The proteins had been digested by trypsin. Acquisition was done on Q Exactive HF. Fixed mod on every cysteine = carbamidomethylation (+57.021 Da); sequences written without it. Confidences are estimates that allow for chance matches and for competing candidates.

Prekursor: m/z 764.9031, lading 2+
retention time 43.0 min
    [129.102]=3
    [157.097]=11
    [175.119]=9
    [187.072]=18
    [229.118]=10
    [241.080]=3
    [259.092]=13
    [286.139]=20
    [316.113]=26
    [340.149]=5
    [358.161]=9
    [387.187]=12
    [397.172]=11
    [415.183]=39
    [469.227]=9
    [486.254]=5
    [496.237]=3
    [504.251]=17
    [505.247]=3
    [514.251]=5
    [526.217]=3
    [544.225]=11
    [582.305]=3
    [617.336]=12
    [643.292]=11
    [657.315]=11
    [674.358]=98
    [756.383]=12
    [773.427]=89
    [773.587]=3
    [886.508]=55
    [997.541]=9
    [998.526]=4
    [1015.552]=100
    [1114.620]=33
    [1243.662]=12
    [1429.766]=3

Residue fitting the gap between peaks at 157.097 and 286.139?
Gap 129.042: glutamate (E), residue mass 129.043.

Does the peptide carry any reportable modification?
No, there is none to report.

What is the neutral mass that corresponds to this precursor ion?
The neutral mass is 1527.792 Da, from (m/z − 1.00728) × 2.

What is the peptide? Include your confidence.
VGEEVEIVGINNTR
Probability: 0.99
Other possibilities: -

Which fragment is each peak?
[(129.102, "a2"), (157.097, "b2"), (175.119, "y1"), (187.072, "int(GE)"), (229.118, "int(EV)"), (241.080, "int(EE-H2O)"), (259.092, "int(EE)"), (286.139, "b3"), (316.113, "int(GEE)"), (340.149, "int(EEV-H2O)"), (358.161, "int(EEV)"), (387.187, "a4"), (397.172, "b4-H2O"), (415.183, "b4"), (486.254, "a5"), (496.237, "b5-H2O"), (504.251, "y4"), (514.251, "b5"), (617.336, "y5"), (643.292, "b6"), (674.358, "y6"), (756.383, "b7"), (773.427, "y7"), (886.508, "y8"), (997.541, "y9-H2O"), (998.526, "y9-NH3"), (1015.552, "y9"), (1114.620, "y10"), (1243.662, "y11")]

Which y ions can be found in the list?
y1, y4, y5, y6, y7, y8, y9, y10 and y11.